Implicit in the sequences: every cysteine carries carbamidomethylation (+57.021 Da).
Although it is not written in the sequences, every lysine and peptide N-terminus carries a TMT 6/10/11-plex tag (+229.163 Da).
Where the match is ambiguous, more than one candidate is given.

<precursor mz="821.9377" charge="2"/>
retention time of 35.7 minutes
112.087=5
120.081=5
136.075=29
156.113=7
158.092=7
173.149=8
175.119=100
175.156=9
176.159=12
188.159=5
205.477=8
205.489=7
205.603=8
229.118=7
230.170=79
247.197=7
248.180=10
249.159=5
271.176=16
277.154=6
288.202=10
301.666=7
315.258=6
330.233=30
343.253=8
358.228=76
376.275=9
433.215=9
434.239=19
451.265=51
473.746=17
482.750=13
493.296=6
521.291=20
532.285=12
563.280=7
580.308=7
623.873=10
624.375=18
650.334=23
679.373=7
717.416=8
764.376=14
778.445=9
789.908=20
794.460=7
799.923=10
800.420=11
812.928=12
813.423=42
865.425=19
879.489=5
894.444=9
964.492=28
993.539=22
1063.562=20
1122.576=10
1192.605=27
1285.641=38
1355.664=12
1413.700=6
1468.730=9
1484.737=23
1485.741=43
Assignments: [(175.119, "y1 +R"), (288.202, "y2 +I"), (451.265, "y3 +Y"), (580.308, "y4 +E"), (679.373, "y5 +V"), (778.445, "y6 +V"), (879.489, "y7 +T"), (993.539, "y8 +N"), (1122.576, "y9 +E"), (1285.641, "y10 +Y"), (358.228, "b1 +Q"), (521.291, "b2 +Y"), (650.334, "b3 +E"), (764.376, "b4 +N"), (865.425, "b5 +T"), (964.492, "b6 +V"), (1063.562, "b7 +V"), (1192.605, "b8 +E"), (1355.664, "b9 +Y"), (158.092, "y1-NH3"), (271.176, "y2-NH3"), (434.239, "y3-NH3"), (563.280, "y4-NH3"), (330.233, "a1"), (493.296, "a2"), (812.928, "p-H2O++"), (813.423, "p-NH3++"), (229.118, "int(VE)"), (249.159, "int(YI-CO)"), (277.154, "int(YI)"), (112.087, "immonium R-NH3"), (136.075, "immonium Y"), (230.170, "intact tag")]
Matches:
1. QYENTVVEYIR 99%
Monoisotopic mass: 1641.8565 Da
Cleavages seen: 10 of 10
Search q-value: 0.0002
From protein: Histidine kinase (DQK91_03075, A0A6P1ZKP8)
Residues: 12-22
Measured neutral mass: 1641.861 Da

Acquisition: Species of origin: Oceanidesulfovibrio marinus. The sample: run type: fraction series; strain: CS1; material: cells. Proteolysis: trypsin. How were the spectra acquired? On Q Exactive Plus, using HCD.